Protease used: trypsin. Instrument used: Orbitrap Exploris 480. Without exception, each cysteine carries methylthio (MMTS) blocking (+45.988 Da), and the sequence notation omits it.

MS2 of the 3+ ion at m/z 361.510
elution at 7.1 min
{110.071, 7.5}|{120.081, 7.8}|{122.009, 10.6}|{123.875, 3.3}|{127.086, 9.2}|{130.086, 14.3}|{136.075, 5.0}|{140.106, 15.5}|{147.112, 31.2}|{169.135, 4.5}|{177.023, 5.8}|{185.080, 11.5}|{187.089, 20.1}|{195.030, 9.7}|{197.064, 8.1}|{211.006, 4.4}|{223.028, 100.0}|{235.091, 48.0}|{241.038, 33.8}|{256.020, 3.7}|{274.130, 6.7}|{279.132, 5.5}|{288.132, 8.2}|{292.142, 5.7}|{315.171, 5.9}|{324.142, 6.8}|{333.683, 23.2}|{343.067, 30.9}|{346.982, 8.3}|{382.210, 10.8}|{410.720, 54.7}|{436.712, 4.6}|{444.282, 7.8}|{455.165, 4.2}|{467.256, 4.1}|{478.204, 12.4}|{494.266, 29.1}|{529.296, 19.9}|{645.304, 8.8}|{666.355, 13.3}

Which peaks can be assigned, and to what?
{"y1": 147.112, "y5": 529.296, "y6": 666.355, "y6(2+)": 333.683, "y7(2+)": 382.210, "y8(2+)": 410.720, "y9(2+)": 467.256, "y1-17": 130.086, "a1": 122.009, "a2": 235.091, "internal-GPH": 292.142, "immonium H": 110.071}

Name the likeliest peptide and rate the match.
{"CLGPHGEPVK": "high"}

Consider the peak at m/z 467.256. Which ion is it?
m/z 467.256, ion y9(2+), the last 9 residues (LGPHGEPVK), charge 2+.

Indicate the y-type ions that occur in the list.
y1, y5, y6, y7, y8 and y9.